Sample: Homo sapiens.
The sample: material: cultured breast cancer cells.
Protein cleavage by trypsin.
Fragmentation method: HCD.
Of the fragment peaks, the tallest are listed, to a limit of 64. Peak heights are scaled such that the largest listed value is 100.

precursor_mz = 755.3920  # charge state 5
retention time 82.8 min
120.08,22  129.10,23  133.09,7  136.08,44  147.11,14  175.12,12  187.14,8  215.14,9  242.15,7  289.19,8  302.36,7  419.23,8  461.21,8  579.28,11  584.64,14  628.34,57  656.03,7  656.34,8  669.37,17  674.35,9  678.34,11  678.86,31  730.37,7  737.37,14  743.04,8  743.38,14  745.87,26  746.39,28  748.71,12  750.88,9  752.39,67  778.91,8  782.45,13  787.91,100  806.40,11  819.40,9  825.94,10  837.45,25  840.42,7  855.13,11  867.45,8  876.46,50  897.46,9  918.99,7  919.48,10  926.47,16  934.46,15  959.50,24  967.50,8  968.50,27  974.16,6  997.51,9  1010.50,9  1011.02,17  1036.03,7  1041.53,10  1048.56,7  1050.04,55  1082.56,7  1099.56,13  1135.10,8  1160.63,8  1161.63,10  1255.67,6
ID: NGRVEIIANDQGNRITPSYVAFTPEGERLIGDAAK via the M+1 peak
Probability: 90%
Formula: C163H263N49O54
Explained intensity: 70%
Bond coverage: 13 of 34
Source protein: Endoplasmic reticulum chaperone BiP (HSPA5, P11021)
Precursor neutral mass: 3771.924 Da (M+1 peak)
Stretches of unproven order: N1-I6, A8-D10, Q11-I15, P17-S18, P24-D32
Explained peaks:
y1: 147.11
y3: 289.19
y12: 1255.67
y12^2: 628.34
y12^3: 419.23
y13^2: 678.86
y14^2: 752.39
y15^2: 787.91
y16^2: 837.45
y17^2: 918.99
y19^2: 1011.02
y19^3: 674.35
y25^3: 897.46
y28^3: 997.51
b6: 669.37
b7: 782.45
b10: 1082.56
b15^2: 825.94
b16^2: 876.46
b16^3: 584.64
b18^2: 968.50
b19^2: 1050.04
b20^2: 1099.56
b21^2: 1135.10
y1-H2O: 129.10
y14-H2O^2: 743.38
y15-H2O^2: 778.91
b16-H2O^2: 867.45
b18-H2O^2: 959.50
b19-NH3^2: 1041.53
int. IT-CO: 187.14
int. IT: 215.14
imm F: 120.08
imm Y: 136.08